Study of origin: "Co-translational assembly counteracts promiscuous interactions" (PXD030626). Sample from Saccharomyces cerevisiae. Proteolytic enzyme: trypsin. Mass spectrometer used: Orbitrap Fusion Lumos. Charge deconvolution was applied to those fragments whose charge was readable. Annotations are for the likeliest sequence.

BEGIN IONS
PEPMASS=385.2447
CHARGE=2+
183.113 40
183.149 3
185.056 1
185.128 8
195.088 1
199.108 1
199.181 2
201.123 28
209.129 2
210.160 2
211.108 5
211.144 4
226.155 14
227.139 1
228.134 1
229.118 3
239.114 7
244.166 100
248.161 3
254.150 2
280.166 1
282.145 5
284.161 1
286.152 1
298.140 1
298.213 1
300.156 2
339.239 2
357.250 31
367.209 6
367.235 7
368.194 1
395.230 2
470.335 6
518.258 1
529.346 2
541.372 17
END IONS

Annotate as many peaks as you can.
244.17 y(2)
357.25 y(3)
470.34 y(4)
541.37 y(5)
229.12 b(2)
300.16 b(3)
226.16 y(2)-H2O
227.14 y(2)-NH3
339.24 y(3)-H2O
211.11 b(2)-H2O
282.15 b(3)-H2O
395.23 b(4)-H2O
201.12 a(2)
183.15 internal IP-CO
185.13 internal AI
211.14 internal IP
298.21 internal AII

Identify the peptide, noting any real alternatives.
EVAIIPK (98%)